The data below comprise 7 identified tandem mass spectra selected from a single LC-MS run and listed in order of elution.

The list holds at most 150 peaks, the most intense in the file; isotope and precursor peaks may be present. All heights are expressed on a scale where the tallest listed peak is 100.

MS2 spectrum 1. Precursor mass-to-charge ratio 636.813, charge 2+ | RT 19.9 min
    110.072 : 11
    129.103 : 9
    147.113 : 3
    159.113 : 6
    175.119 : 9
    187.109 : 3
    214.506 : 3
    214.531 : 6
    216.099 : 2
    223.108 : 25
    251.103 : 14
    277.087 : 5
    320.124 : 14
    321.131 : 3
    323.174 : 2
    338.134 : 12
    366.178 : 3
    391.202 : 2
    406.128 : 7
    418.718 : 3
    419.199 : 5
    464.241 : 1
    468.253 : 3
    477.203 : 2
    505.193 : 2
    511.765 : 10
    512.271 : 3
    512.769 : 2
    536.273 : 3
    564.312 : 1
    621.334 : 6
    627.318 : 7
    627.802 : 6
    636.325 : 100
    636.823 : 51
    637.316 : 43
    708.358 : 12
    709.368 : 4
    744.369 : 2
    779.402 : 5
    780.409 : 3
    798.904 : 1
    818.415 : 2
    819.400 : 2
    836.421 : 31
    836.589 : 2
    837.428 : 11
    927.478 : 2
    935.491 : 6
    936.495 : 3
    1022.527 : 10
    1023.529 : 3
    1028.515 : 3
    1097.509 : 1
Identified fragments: 147.11 -> y1 +K, 564.31 -> y5, 621.33 -> y6 +G, 708.36 -> y7 +S, 779.40 -> y8 +A, 836.42 -> y9 +G, 418.72 -> y9(2+), 935.49 -> y10 +V, 468.25 -> y10(2+), 1022.53 -> y11 +S, 511.77 -> y11(2+), 251.10 -> b2 +SY, 338.13 -> b3 +S, 129.10 -> y1-18, 818.42 -> y9-18, 819.40 -> y9-17, 320.12 -> b3-18, 419.20 -> b4-18, 223.11 -> a2, 627.80 -> prec-18(2+), 159.11 -> internal SV-28, 187.11 -> internal SV, 216.10 -> internal GAS, 512.27 -> y11(2+)+i, 512.77 -> y11(2+)+2i, 709.37 -> y7+i, 780.41 -> y8+i, 837.43 -> y9+i, 936.50 -> y10+i, 1023.53 -> y11+i
Putative IDs:
1. SYSVGASGSSSRK: 99%
Modifications: none
Share of listed intensity explained: 45%
From protein: Cleavage and polyadenylation specificity factor subunit 7 (Cpsf7, Q8BTV2)
Residues: 407-419

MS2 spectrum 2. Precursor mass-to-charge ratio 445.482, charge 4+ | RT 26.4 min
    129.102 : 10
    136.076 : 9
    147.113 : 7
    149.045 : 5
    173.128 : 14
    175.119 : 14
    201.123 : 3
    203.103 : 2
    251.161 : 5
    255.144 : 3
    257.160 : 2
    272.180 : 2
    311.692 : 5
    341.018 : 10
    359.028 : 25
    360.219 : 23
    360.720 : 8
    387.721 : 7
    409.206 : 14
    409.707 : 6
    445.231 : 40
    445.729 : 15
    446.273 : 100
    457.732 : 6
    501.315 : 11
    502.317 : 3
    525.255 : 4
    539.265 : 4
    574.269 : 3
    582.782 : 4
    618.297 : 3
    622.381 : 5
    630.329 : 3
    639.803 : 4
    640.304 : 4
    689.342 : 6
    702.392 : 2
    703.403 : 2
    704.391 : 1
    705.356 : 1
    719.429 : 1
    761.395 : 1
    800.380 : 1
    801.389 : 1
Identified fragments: 175.12 -> y1 +R, 501.32 -> y4 +PTK, 251.16 -> y4(2+), 702.39 -> y6 +SN, 409.21 -> b7(2+), 457.73 -> b8(2+) +P, 539.27 -> b9(2+) +Y, 582.78 -> b10(2+) +S, 639.80 -> b11(2+) +N, 800.38 -> b7-17, 574.27 -> b10-17(2+), 136.08 -> Y immonium, 409.71 -> b7(2+)+i, 502.32 -> y4+i, 640.30 -> b11(2+)+i, 801.39 -> b7-17+i
Putative IDs:
1. RGGNRFEPYSNPTKR: 90%
Modifications: none
Share of listed intensity explained: 23%
From protein: Heterogeneous nuclear ribonucleoprotein M (Hnrnpm, Q9D0E1)
Residues: 55-69

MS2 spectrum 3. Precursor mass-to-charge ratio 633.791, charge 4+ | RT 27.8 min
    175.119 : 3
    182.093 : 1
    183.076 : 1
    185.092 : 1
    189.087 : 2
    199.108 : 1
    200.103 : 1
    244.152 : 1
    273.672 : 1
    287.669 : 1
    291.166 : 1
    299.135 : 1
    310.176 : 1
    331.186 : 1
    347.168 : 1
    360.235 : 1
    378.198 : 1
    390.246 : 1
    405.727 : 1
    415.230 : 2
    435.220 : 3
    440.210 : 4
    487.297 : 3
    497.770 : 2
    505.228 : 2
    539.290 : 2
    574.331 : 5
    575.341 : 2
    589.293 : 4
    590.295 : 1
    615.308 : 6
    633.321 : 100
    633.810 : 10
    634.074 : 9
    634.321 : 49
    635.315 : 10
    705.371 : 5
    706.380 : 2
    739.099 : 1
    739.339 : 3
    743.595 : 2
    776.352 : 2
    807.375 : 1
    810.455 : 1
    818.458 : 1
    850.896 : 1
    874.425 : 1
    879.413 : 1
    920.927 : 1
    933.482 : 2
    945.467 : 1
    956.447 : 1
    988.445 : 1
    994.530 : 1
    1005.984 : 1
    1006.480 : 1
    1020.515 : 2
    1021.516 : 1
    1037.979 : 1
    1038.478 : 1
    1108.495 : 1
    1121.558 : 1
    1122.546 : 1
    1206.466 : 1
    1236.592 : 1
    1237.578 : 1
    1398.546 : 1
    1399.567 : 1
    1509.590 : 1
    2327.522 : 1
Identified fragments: 175.12 -> y1 +R, 390.25 -> y3 +SK, 487.30 -> y4 +P, 244.15 -> y4(2+), 574.33 -> y5 +S, 287.67 -> y5(2+), 705.37 -> y6 +M, 818.46 -> y7 +L, 933.48 -> y8 +D, 1020.52 -> y9 +S, 1121.56 -> y10 +T, 1236.59 -> y11 +D, 879.41 -> y16(2+), 1108.50 -> y20(2+), 739.34 -> y20(3+), 189.09 -> b2 +ST, 299.14 -> b3-18, 706.38 -> y6+i, 1021.52 -> y9+i
Putative IDs:
1. STQSENQHQGAQDTSDLMSPSKR: 99%
Modifications: none
Share of listed intensity explained: 13%
From protein: Integrator complex subunit 10 (Ints10, Q8K2A7)
Residues: 213-235

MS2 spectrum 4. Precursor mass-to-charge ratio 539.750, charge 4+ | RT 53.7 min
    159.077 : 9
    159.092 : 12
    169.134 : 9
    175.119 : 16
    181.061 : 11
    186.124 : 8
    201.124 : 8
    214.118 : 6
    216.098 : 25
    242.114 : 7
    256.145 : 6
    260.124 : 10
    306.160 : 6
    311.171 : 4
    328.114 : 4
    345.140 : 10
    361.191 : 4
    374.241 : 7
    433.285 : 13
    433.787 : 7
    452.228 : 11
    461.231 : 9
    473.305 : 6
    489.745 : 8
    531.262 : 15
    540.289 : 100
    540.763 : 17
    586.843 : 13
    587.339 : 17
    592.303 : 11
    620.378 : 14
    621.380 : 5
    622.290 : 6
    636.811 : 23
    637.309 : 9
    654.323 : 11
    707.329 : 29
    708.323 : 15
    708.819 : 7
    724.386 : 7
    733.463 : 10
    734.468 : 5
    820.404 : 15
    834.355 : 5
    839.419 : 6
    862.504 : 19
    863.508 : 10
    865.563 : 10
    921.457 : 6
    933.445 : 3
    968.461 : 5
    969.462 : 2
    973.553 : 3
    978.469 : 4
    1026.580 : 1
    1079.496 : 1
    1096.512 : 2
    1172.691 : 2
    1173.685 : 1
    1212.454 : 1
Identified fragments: 175.12 -> y1 +R, 724.39 -> y6, 839.42 -> y7 +D, 968.46 -> y8 +E, 1096.51 -> y9 +Q, 622.29 -> y10(2+) +F, 708.32 -> y12(2+) +GD, 201.12 -> b2 +LS, 1079.50 -> y9-17, 311.17 -> b3-18, 159.09 -> W immonium, 708.82 -> y12(2+)+i, 969.46 -> y8+i
Putative IDs:
1. LSQPWEGDFQEDHNANLR: 90%
Modifications: none
Share of listed intensity explained: 15%
From protein: Protein Shroom3 (Shroom3, Q9QXN0)
Residues: 621-638
Further peaks fit a co-eluting peptide: SQEIFVNLK (2+, m/z 539.30): 216.10 -> b2, 345.14 -> b3, 374.24 -> y3, 620.38 -> y5, 733.46 -> y6, 862.50 -> y7

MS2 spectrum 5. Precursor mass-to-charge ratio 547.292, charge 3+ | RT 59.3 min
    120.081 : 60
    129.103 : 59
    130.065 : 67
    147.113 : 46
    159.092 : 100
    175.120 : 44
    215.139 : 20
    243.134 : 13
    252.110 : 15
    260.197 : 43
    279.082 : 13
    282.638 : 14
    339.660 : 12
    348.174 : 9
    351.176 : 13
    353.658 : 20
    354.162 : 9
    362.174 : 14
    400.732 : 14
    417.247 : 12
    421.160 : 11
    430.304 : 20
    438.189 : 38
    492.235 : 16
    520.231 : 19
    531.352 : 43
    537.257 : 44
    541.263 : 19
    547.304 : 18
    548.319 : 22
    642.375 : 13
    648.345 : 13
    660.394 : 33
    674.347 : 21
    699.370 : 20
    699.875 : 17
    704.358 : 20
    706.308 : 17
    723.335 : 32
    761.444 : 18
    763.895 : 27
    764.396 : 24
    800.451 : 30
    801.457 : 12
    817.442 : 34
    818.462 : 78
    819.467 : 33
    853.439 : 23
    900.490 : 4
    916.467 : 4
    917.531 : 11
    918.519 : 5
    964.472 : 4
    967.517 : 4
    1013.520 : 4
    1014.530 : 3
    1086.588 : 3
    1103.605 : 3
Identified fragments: 147.11 -> y1 +K, 260.20 -> y2 +L, 430.30 -> y4 +GI, 531.35 -> y5 +T, 660.39 -> y6 +E, 761.44 -> y7 +T, 818.46 -> y8 +G, 917.53 -> y9 +V, 1103.61 -> y10 +W, 438.19 -> b3 +WNH, 537.26 -> b4 +V, 723.34 -> b5 +W, 362.17 -> b5(2+), 129.10 -> y1-18, 800.45 -> y8-18, 400.73 -> y8-18(2+), 1086.59 -> y10-17, 421.16 -> b3-17, 520.23 -> b4-17, 706.31 -> b5-17, 353.66 -> b5-17(2+), 252.11 -> internal NH, 351.18 -> internal NHV, 159.09 -> W immonium, 354.16 -> b5-17(2+)+i, 801.46 -> y8-18+i, 819.47 -> y8+i
Putative IDs:
1. WNHVWVGTETGILK: 99%
Modifications: none
Share of listed intensity explained: 57%
From protein: WD repeat-containing protein 74 (Wdr74, Q8VCG3)
Residues: 8-21

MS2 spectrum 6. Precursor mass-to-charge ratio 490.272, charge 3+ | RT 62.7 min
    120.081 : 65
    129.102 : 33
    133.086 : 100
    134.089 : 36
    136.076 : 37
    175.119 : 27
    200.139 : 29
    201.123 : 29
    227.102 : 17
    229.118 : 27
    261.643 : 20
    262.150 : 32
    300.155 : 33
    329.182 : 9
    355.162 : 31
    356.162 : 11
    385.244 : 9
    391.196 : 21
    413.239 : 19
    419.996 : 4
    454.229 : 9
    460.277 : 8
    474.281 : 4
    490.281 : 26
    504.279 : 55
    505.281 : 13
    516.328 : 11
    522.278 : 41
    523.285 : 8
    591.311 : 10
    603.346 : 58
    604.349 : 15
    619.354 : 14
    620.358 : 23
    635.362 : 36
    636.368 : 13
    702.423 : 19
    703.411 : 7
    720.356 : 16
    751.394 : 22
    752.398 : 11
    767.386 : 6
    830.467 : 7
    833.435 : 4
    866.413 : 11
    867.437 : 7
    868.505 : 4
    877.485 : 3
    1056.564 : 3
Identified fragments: 175.12 -> y1 +R, 262.15 -> y2 +S, 391.20 -> y3 +E, 504.28 -> y4 +L, 603.35 -> y5 +V, 702.42 -> y6 +V, 830.47 -> y7 +Q, 1056.56 -> y9 +PE, 229.12 -> b2 +VE, 300.16 -> b3 +A, 413.24 -> b4 +L, 767.39 -> b7 +PEQ, 201.12 -> a2, 385.24 -> a4, 355.16 -> internal PEQ, 454.23 -> internal PEQV, 356.16 -> internal PEQ+i, 505.28 -> y4+i, 604.35 -> y5+i
Putative IDs:
1. VEALPEQVVLESR: 99%
Modifications: none
Share of listed intensity explained: 40%
From protein: Nucleus accumbens-associated protein 1 (Nacc1, Q7TSZ8)
Residues: 305-317

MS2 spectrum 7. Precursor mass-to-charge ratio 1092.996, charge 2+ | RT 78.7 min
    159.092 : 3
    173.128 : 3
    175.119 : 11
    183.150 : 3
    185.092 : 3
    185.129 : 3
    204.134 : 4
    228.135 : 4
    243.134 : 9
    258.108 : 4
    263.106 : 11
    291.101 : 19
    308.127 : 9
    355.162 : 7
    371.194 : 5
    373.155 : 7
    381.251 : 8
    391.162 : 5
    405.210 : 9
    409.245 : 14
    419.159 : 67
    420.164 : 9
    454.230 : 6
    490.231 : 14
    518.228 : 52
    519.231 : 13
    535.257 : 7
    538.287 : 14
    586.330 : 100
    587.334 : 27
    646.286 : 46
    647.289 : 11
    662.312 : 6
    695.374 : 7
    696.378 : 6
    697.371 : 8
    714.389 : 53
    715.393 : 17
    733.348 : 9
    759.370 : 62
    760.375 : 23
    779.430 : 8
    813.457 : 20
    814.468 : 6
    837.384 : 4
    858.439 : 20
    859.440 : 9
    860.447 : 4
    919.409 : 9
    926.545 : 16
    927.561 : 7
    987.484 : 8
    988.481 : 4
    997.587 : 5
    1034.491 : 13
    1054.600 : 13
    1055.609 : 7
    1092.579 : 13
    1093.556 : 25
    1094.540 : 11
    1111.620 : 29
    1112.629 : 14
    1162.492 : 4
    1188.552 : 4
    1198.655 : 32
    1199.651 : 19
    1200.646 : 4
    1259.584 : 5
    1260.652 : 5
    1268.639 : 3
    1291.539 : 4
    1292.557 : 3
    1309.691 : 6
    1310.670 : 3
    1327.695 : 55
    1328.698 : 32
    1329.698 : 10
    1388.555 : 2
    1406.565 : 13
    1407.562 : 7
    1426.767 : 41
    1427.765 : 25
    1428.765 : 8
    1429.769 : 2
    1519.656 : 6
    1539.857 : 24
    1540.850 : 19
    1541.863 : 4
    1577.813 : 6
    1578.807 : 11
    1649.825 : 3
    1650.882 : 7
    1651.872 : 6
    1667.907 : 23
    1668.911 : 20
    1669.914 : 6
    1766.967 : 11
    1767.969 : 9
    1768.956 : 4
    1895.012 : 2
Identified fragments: 204.13 -> y2 +GK, 405.21 -> y4 +SN, 662.31 -> y6 +EQ, 733.35 -> y7 +A, 919.41 -> y9 +GE, 1162.49 -> y11 +QD, 1291.54 -> y12 +E, 1406.57 -> y13 +D, 1519.66 -> y14 +L, 409.25 -> b4, 538.29 -> b5 +E, 779.43 -> b7 +QL, 1388.56 -> y13-18, 381.25 -> a4, 1407.56 -> y13+i
Putative IDs:
1. (-17.03)-QLALEQLDEQDGEAEQSNGK: 90%
Modifications: cyclisation to pyroglutamate on the N-terminus
Share of listed intensity explained: 9%
From protein: Ubiquitin carboxyl-terminal hydrolase 48 (Usp48, Q3V0C5)
Residues: 602-621

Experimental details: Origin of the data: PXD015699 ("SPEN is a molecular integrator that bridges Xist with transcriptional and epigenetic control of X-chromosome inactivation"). The sample derives from Mus musculus. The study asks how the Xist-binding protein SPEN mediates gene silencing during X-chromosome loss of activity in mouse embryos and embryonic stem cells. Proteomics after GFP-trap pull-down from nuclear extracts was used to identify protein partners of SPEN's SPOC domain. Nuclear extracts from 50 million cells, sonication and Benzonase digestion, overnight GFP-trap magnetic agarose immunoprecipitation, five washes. Sample details: material: nuclear extract; extract: GFP-trap immunoprecipitate. Digestion was done with trypsin. Precursors were fragmented using HCD; instrument: Q Exactive HF-X.